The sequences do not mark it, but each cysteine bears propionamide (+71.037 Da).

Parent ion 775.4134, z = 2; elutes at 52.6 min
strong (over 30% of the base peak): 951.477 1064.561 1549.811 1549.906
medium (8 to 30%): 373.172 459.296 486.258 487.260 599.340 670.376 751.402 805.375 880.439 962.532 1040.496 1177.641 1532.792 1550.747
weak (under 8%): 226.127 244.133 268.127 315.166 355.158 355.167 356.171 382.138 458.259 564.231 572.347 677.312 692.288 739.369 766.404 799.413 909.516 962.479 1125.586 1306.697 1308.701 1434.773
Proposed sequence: DKEIIAEYEAQIK
Conf.: 99%
PTMs: none
Chemical formula: C69H112N16O24
Monoisotopic mass: 1548.8035 Da
Precursor error: +5.6 ppm
Intensity explained: 65%
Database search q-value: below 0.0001
Source protein: SLIT-ROBO Rho GTPase-activating protein 3 (SRGAP3, O43295)
Location: 10-22
Protein's organism: Homo sapiens
Precursor neutral mass: 1548.812 Da
Order not shown by the fragments: A10-K13
Assignments:
ion	m/z
y4	459.296
y6	751.402
y7	880.439
y8	951.477
y9	1064.561
y10	1177.641
y11	1306.697
y12	1434.773
b2	244.133
b3	373.172
b4	486.258
b5	599.340
b6	670.376
b7	799.413
b8	962.479
b3-H2O	355.158
a4	458.259
p-H2O++	766.404
p	1549.811

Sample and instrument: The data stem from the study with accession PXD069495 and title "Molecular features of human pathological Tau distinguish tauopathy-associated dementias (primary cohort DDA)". Sampled organism(s): Homo sapiens. Conditions of this sample: material: cerebral cortex; clinical group: chronic traumatic encephalopathy; extract: sarkosyl-insoluble fraction. Cleavage enzyme: trypsin. MS used: timsTOF Pro.